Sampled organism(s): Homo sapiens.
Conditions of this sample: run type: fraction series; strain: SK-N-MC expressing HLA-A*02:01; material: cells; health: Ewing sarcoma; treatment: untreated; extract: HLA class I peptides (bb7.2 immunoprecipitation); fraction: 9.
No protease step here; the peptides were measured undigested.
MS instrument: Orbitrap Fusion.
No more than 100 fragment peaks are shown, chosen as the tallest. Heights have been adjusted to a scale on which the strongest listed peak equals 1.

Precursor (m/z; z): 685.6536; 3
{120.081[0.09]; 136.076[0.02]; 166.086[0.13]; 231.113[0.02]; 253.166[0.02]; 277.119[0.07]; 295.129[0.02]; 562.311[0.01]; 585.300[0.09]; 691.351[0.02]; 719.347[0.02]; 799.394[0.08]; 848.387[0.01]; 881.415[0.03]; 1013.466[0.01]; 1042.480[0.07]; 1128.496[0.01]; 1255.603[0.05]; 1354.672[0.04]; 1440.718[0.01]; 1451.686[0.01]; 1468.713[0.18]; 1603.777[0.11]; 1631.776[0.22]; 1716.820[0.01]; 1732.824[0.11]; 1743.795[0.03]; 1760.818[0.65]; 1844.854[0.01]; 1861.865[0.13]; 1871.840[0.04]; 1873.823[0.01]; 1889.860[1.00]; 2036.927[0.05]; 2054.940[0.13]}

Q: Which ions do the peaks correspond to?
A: 120.081 F immonium | 136.076 Y immonium | 166.086 y1 | 253.166 b2-17 | 277.119 y2-18 | 295.129 y2 | 585.300 b5 | 799.394 b7 | 1013.466 y8 | 1042.480 b9 | 1128.496 y9 | 1255.603 b11 | 1354.672 b12 | 1440.718 a13 | 1451.686 b13-17 | 1468.713 b13 | 1603.777 a14 | 1631.776 b14 | 1732.824 a15 | 1743.795 b15-17 | 1760.818 b15 | 1861.865 a16 | 1871.840 b16-18 | 1889.860 b16 | 2054.940 precursor

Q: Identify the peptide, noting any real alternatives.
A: IREADVDQDGRVNYEEF
Chance of being right: 99%
Also possible: none in contention

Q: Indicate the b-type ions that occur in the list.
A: b5, b7, b9, b11, b12, b13, b14, b15 and b16.